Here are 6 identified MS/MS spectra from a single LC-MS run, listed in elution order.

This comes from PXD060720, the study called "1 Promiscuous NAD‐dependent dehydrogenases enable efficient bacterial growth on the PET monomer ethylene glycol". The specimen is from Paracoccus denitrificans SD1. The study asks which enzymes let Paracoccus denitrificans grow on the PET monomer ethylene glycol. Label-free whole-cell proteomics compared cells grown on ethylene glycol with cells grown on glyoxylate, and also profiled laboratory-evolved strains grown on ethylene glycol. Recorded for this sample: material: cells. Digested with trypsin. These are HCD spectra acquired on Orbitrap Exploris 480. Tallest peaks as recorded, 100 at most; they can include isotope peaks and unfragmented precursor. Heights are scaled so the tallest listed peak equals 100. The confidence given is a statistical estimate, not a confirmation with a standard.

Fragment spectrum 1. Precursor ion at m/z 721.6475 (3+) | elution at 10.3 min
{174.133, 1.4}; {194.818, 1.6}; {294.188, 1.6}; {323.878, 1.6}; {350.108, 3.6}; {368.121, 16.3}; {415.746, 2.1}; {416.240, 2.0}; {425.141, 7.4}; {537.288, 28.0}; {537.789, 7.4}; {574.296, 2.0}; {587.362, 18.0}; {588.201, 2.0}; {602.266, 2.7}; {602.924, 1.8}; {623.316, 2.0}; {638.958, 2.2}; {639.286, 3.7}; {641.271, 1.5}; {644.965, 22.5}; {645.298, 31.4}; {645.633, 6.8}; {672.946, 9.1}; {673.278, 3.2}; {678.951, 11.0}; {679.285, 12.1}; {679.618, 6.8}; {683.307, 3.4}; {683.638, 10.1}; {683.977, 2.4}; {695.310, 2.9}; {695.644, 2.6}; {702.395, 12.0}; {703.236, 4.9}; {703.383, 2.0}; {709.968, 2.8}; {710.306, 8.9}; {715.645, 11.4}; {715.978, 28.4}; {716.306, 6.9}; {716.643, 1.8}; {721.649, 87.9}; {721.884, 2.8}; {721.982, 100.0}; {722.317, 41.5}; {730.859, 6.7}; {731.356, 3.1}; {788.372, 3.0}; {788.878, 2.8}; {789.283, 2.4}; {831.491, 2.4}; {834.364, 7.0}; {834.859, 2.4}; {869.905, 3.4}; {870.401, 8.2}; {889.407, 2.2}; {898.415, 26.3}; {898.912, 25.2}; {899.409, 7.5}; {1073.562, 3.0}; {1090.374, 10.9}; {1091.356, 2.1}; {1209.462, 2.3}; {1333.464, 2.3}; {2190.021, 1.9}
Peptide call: DDHGYDQSGDGGEKDGINRK - 0.90
Formula: C86H131N29O37; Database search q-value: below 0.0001; Observed mass: 2161.921 Da
Annotation:
| m/z | ion |
|---|---|
| 587.362 | y5 |
| 294.188 | y5(2+) |
| 702.395 | y6 +D |
| 415.746 | y7(2+) +K |
| 1073.562 | y10 +GGE |
| 537.288 | y10(2+) |
| 623.316 | y12(2+) +GD |
| 730.859 | y14(2+) +QS |
| 788.372 | y15(2+) +D |
| 869.905 | y16(2+) +Y |
| 898.415 | y17(2+) +G |
| 644.965 | y18(3+) +H |
| 683.307 | y19(3+) +D |
| 368.121 | b3 +DDH |
| 425.141 | b4 +G |
| 588.201 | b5 +Y |
| 703.236 | b6 +D |
| 1090.374 | b10 |
| 1333.464 | b13 +GGE |
| 889.407 | y17-18(2+) |
| 350.108 | b3-18 |
| 715.645 | precursor-18(3+) |
| 715.978 | precursor-17(3+) |
| 721.649 | precursor(3+) |
| 537.789 | y10(2+)+i |
| 645.298 | y18(3+)+i |
| 645.633 | y18(3+)+2i |
| 721.982 | precursor(3+)+i |
| 722.317 | precursor(3+)+2i |
| 731.356 | y14(2+)+i |
| 788.878 | y15(2+)+i |
| 898.912 | y17(2+)+i |
| 899.409 | y17(2+)+2i |

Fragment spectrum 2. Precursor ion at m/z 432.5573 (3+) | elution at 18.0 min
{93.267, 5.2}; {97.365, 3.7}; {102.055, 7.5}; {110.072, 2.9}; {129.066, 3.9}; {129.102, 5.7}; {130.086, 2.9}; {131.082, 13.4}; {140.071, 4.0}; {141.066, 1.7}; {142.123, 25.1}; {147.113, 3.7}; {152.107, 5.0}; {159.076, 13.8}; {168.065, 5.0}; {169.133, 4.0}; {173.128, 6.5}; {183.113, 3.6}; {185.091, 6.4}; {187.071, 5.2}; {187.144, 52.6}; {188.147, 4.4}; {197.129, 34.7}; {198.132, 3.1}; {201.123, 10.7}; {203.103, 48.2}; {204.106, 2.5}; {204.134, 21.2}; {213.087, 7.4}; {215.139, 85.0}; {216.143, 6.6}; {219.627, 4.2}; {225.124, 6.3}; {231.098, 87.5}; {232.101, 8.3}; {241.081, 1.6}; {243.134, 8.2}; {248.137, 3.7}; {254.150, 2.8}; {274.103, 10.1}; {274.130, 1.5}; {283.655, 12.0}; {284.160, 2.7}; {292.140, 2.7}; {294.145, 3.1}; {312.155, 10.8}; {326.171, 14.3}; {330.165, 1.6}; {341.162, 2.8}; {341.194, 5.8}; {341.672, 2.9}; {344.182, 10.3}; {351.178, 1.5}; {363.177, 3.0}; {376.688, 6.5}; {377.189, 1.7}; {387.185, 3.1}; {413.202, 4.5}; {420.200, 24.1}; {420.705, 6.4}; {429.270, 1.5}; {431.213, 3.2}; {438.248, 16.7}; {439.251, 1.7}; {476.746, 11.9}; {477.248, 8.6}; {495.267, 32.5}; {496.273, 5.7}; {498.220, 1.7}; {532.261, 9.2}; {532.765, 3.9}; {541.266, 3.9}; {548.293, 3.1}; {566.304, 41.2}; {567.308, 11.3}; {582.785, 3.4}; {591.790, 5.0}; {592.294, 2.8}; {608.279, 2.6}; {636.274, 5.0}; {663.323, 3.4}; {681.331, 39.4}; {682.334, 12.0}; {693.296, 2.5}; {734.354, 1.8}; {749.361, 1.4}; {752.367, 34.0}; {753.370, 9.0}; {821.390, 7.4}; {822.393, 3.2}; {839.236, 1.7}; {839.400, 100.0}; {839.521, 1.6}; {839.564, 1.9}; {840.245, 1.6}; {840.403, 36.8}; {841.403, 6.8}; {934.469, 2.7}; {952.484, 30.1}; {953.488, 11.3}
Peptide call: ITEISADAGPHGK - 0.99
Formula: C55H90N16O20; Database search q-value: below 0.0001; Observed mass: 1294.650 Da
Annotation:
| m/z | ion |
|---|---|
| 147.113 | y1 +K |
| 204.134 | y2 +G |
| 341.194 | y3 +H |
| 438.248 | y4 +P |
| 219.627 | y4(2+) |
| 495.267 | y5 +G |
| 248.137 | y5(2+) |
| 566.304 | y6 +A |
| 283.655 | y6(2+) |
| 681.331 | y7 +D |
| 752.367 | y8 +A |
| 376.688 | y8(2+) |
| 839.400 | y9 +S |
| 420.200 | y9(2+) |
| 952.484 | y10 +I |
| 476.746 | y10(2+) |
| 541.266 | y11(2+) +E |
| 591.790 | y12(2+) +T |
| 215.139 | b2 +IT |
| 344.182 | b3 +E |
| 129.102 | y1-18 |
| 130.086 | y1-17 |
| 663.323 | y7-18 |
| 734.354 | y8-18 |
| 821.390 | y9-18 |
| 934.469 | y10-18 |
| 532.261 | y11-18(2+) |
| 582.785 | y12-18(2+) |
| 197.129 | b2-18 |
| 326.171 | b3-18 |
| 187.144 | a2 |
| 129.066 | AG internal |
| 131.082 | SA-28 internal |
| 141.066 | SA-18 internal |
| 159.076 | SA internal |
| 173.128 | IS-28 internal |
| 183.113 | IS-18 internal |
| 187.071 | AD internal |
| 201.123 | IS internal |
| 203.103 | TE-28 internal |
| 213.087 | TE-18 internal |
| 225.124 | EI-18 internal |
| 231.098 | TE internal |
| 243.134 | EI internal |
| 274.103 | SAD internal |
| 292.140 | GPH internal |
| 312.155 | EIS-18 internal |
| 330.165 | EIS internal |
| 363.177 | AGPH internal |
| 387.185 | ISAD internal |
| 431.213 | TEIS internal |
| 102.055 | imm E |
| 110.072 | imm H |
| 188.147 | a2+i |
| 198.132 | b2-18+i |
| 204.106 | TE-28 internal+i |
| 216.143 | b2+i |
| 232.101 | TE internal+i |
| 284.160 | y6(2+)+i |
| 377.189 | y8(2+)+i |
| 420.705 | y9(2+)+i |
| 439.251 | y4+i |
| 477.248 | y10(2+)+i |
| 496.273 | y5+i |
| 532.765 | y11-18(2+)+i |
| 567.308 | y6+i |
| 592.294 | y12(2+)+i |
| 682.334 | y7+i |
| 753.370 | y8+i |
| 822.393 | y9-18+i |
| 953.488 | y10+i |

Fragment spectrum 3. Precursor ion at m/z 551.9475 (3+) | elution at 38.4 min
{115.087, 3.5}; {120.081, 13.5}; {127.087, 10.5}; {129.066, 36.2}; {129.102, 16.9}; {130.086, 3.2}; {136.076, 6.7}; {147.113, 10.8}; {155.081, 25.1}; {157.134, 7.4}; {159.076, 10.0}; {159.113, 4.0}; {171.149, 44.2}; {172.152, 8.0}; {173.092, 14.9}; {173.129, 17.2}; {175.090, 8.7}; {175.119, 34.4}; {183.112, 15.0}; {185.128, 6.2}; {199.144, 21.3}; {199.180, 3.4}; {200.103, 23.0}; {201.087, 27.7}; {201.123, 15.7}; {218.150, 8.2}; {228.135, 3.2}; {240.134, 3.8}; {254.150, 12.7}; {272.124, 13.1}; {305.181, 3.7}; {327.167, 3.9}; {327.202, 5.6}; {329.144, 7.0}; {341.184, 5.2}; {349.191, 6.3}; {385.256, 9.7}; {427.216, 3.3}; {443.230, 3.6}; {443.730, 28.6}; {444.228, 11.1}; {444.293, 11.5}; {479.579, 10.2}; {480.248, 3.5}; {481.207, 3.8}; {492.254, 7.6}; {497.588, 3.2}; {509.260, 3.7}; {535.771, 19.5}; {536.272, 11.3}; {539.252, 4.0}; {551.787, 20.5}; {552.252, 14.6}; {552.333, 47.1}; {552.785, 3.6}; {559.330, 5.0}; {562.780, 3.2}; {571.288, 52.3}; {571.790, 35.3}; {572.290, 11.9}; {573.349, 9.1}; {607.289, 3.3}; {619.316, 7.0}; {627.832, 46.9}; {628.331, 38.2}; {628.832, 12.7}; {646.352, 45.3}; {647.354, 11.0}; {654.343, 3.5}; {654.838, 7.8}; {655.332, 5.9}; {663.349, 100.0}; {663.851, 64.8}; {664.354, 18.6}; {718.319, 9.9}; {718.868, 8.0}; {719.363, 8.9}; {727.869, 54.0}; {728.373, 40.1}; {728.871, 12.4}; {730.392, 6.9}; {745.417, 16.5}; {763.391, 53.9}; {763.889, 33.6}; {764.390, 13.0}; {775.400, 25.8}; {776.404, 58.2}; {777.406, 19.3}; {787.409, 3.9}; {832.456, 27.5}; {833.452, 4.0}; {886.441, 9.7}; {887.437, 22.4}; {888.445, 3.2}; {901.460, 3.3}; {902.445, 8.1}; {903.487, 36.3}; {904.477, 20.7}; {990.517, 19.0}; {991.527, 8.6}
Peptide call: GAAEALASHASDELRR - 0.99
Formula: C67H112N24O25; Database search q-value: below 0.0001; Observed mass: 1652.821 Da
Annotation:
| m/z | ion |
|---|---|
| 175.119 | y1 +R |
| 573.349 | y4 +ELR |
| 775.400 | y6 +SD |
| 492.254 | y8(2+) +HA |
| 535.771 | y9(2+) +S |
| 571.288 | y10(2+) +A |
| 627.832 | y11(2+) +L |
| 663.349 | y12(2+) +A |
| 727.869 | y13(2+) +E |
| 763.391 | y14(2+) +A |
| 509.260 | y14(3+) |
| 129.066 | b2 +GA |
| 200.103 | b3 +A |
| 329.144 | b4 +E |
| 562.780 | y10-17(2+) |
| 619.316 | y11-17(2+) |
| 654.343 | y12-18(2+) |
| 654.838 | y12-17(2+) |
| 718.868 | y13-18(2+) |
| 719.363 | y13-17(2+) |
| 272.124 | AAE internal |
| 536.272 | y9(2+)+i |
| 571.790 | y10(2+)+i |
| 572.290 | y10(2+)+2i |
| 628.331 | y11(2+)+i |
| 628.832 | y11(2+)+2i |
| 663.851 | y12(2+)+i |
| 664.354 | y12(2+)+2i |
| 728.373 | y13(2+)+i |
| 728.871 | y13(2+)+2i |
| 763.889 | y14(2+)+i |
| 764.390 | y14(2+)+2i |

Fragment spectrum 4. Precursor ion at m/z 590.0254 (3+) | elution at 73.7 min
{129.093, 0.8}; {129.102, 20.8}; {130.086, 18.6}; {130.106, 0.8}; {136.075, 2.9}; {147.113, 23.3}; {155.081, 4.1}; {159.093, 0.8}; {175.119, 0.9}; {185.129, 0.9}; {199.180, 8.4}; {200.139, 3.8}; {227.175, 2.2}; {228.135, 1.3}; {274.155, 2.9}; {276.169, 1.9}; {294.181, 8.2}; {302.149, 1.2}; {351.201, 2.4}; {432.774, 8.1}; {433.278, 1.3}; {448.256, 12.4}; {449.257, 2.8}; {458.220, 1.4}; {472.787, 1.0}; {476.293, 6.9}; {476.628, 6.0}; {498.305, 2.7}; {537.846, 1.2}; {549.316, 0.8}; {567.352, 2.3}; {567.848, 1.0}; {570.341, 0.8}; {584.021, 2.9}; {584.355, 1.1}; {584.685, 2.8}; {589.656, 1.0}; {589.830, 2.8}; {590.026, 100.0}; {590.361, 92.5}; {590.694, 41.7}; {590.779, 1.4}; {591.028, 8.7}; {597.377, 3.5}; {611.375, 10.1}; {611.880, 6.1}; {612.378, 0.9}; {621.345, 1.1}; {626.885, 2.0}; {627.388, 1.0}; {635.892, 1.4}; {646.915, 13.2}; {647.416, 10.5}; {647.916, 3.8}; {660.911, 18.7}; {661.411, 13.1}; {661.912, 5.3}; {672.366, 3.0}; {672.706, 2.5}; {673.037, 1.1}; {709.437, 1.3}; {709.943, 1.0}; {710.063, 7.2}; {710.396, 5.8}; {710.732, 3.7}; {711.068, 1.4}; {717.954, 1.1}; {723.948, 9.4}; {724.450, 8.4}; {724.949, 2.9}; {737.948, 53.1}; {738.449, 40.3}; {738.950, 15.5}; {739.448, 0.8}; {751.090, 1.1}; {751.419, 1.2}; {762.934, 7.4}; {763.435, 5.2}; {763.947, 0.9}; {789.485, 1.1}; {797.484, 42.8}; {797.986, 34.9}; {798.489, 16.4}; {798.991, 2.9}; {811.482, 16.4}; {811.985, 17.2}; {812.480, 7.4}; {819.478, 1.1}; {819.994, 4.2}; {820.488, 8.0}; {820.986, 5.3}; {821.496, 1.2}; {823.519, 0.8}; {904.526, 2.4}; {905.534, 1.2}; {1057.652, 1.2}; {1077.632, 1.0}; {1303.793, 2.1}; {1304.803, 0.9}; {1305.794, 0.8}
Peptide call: LIDRPIRPLFVPGFK - 0.99
Formula: C86H138N22O18; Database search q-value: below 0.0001; Observed mass: 1767.054 Da
Annotation:
| m/z | ion |
|---|---|
| 147.113 | y1 +K |
| 294.181 | y2 +F |
| 351.201 | y3 +G |
| 448.256 | y4 +P |
| 904.526 | y8 |
| 635.892 | y11(2+) +PIR |
| 476.293 | y12(3+) +R |
| 227.175 | b2 +LI |
| 498.305 | b4 +DR |
| 432.774 | b7(2+) +PIR |
| 537.846 | b9(2+) +PL |
| 611.375 | b10(2+) +F |
| 660.911 | b11(2+) +V |
| 709.437 | b12(2+) +P |
| 737.948 | b13(2+) +G |
| 811.482 | b14(2+) +F |
| 129.102 | y1-18 |
| 130.086 | y1-17 |
| 276.169 | y2-18 |
| 762.934 | y13-17(2+) |
| 819.478 | y14-17(2+) |
| 472.787 | b8-17(2+) |
| 1057.652 | b9-17 |
| 1303.793 | b11-17 |
| 199.180 | a2 |
| 584.021 | precursor-18(3+) |
| 590.026 | precursor(3+) |
| 155.081 | PG internal |
| 302.149 | PGF internal |
| 724.450 | PIRPLF internal |
| 130.106 | y1-18+i |
| 433.278 | b7(2+)+i |
| 449.257 | y4+i |
| 476.628 | y12(3+)+i |
| 584.355 | precursor-18(3+)+i |
| 590.361 | precursor(3+)+i |
| 590.694 | precursor(3+)+2i |
| 591.028 | precursor(3+)+3i |
| 611.880 | b10(2+)+i |
| 612.378 | b10(2+)+2i |
| 661.411 | b11(2+)+i |
| 661.912 | b11(2+)+2i |
| 709.943 | b12(2+)+i |
| 738.449 | b13(2+)+i |
| 738.950 | b13(2+)+2i |
| 739.448 | b13(2+)+3i |
| 763.435 | y13-17(2+)+i |
| 811.985 | b14(2+)+i |
| 812.480 | b14(2+)+2i |
| 905.534 | y8+i |
| 1304.803 | b11-17+i |

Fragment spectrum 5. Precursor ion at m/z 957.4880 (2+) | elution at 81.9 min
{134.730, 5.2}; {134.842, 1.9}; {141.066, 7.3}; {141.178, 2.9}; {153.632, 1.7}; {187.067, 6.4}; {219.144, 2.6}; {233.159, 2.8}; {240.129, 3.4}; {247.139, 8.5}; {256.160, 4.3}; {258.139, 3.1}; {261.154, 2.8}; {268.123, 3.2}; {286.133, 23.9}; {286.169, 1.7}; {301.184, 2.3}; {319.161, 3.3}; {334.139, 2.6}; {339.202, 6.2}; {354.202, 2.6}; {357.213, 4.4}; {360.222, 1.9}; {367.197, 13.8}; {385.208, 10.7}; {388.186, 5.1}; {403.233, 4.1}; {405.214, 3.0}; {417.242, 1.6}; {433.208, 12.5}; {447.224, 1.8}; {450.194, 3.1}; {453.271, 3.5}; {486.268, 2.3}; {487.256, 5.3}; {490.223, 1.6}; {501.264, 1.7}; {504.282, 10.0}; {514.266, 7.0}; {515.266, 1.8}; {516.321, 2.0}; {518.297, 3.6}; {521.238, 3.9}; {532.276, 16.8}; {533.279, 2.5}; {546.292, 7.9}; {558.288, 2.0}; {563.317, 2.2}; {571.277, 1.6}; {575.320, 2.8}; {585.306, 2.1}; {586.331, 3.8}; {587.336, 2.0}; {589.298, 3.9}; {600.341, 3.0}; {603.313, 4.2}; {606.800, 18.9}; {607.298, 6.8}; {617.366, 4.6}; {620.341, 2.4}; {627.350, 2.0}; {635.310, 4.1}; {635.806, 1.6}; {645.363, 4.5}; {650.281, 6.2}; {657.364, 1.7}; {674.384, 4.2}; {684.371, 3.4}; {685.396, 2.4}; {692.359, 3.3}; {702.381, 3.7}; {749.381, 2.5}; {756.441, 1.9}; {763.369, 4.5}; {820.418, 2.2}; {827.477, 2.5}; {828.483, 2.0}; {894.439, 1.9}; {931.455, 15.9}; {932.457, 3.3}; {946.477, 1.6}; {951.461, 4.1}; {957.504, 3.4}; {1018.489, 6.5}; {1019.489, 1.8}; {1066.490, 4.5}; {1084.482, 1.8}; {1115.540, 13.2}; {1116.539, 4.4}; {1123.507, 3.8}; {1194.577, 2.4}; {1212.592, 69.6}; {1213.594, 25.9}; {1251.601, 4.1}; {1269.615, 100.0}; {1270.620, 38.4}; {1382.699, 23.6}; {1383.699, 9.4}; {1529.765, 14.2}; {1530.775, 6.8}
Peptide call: EGVVFIGPPSPAIEAMGDK - 0.99
Formula: C86H136N20O27S; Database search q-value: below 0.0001; Observed mass: 1912.961 Da
Annotation:
| m/z | ion |
|---|---|
| 319.161 | y3 +GDK |
| 521.238 | y5 +AM |
| 650.281 | y6 +E |
| 763.369 | y7 +I |
| 931.455 | y9 +PA |
| 1018.489 | y10 +S |
| 1115.540 | y11 +P |
| 1212.592 | y12 +P |
| 606.800 | y12(2+) |
| 1269.615 | y13 +G |
| 635.310 | y13(2+) |
| 1382.699 | y14 +I |
| 1529.765 | y15 +F |
| 385.208 | b4 |
| 532.276 | b5 +F |
| 645.363 | b6 +I |
| 702.381 | b7 +G |
| 1194.577 | y12-18 |
| 1251.601 | y13-18 |
| 367.197 | b4-18 |
| 514.266 | b5-18 |
| 627.350 | b6-18 |
| 684.371 | b7-18 |
| 357.213 | a4 |
| 504.282 | a5 |
| 617.366 | a6 |
| 674.384 | a7 |
| 403.233 | GVVF internal |
| 563.317 | PPSPAI internal |
| 515.266 | b5-18+i |
| 533.279 | b5+i |
| 607.298 | y12(2+)+i |
| 635.806 | y13(2+)+i |
| 932.457 | y9+i |
| 1019.489 | y10+i |
| 1116.539 | y11+i |
| 1213.594 | y12+i |
| 1270.620 | y13+i |
| 1383.699 | y14+i |
| 1530.775 | y15+i |

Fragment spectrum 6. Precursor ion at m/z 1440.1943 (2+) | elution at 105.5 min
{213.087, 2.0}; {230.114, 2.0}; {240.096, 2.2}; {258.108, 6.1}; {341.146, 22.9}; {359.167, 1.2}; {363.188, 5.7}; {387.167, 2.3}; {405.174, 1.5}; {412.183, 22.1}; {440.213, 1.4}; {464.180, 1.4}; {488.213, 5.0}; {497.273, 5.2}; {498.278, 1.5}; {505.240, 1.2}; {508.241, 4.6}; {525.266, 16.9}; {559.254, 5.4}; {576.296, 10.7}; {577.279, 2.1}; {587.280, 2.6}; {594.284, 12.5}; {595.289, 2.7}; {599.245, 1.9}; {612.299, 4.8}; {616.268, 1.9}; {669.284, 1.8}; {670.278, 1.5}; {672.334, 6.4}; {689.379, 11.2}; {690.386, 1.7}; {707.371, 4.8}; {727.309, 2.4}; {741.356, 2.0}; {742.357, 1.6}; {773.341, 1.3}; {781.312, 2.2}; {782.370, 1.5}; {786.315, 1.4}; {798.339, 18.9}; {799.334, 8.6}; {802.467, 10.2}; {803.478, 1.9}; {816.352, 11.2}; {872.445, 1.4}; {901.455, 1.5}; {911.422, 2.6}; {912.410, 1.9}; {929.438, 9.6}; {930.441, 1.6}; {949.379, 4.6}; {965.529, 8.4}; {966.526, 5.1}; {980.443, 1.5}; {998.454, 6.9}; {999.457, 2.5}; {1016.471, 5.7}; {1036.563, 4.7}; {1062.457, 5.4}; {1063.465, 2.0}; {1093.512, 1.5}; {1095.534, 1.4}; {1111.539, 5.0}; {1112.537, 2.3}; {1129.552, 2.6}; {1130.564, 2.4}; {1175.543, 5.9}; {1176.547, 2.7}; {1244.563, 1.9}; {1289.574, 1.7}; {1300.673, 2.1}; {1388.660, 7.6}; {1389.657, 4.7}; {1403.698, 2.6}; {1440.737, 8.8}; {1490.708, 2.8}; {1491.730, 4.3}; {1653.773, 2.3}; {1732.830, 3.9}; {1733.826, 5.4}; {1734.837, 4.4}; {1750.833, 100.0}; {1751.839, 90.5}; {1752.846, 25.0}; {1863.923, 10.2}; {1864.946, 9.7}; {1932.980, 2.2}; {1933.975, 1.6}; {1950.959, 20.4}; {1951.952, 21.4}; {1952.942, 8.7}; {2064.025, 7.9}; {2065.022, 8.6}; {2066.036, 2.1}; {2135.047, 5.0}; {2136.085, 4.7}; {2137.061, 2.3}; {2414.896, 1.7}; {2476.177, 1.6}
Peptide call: EQFPDQAISIPYSCTYAYLLNVSEK - 0.90
Observed mass: 2878.374 Da
Annotation:
| m/z | ion |
|---|---|
| 363.188 | y3 +SEK |
| 576.296 | y5 +NV |
| 689.379 | y6 +L |
| 802.467 | y7 +L |
| 965.529 | y8 +Y |
| 1036.563 | y9 +A |
| 1300.673 | y11 +TY |
| 1403.698 | y12 +C |
| 1490.708 | y13 +S |
| 1653.773 | y14 +Y |
| 1750.833 | y15 +P |
| 1863.923 | y16 +I |
| 1950.959 | y17 +S |
| 2064.025 | y18 +I |
| 2135.047 | y19 +A |
| 258.108 | b2 +EQ |
| 405.174 | b3 +F |
| 816.352 | b7 |
| 929.438 | b8 +I |
| 1016.471 | b9 +S |
| 1129.552 | b10 +I |
| 1732.830 | y15-18 |
| 1733.826 | y15-17 |
| 240.096 | b2-18 |
| 387.167 | b3-18 |
| 599.245 | b5-18 |
| 727.309 | b6-18 |
| 798.339 | b7-18 |
| 911.422 | b8-18 |
| 912.410 | b8-17 |
| 998.454 | b9-18 |
| 1111.539 | b10-18 |
| 230.114 | a2 |
| 213.087 | PD internal |
| 341.146 | PDQ internal |
| 412.183 | PDQA internal |
| 488.213 | QFPD internal |
| 525.266 | PDQAI internal |
| 612.299 | PDQAIS internal |
| 690.386 | y6+i |
| 930.441 | b8+i |
| 966.526 | y8+i |
| 999.457 | b9-18+i |
| 1112.537 | b10-18+i |
| 1130.564 | b10+i |
| 1734.837 | y15-17+i |
| 1751.839 | y15+i |
| 1752.846 | y15+2i |
| 1951.952 | y17+i |
| 1952.942 | y17+2i |
| 2065.022 | y18+i |
| 2066.036 | y18+2i |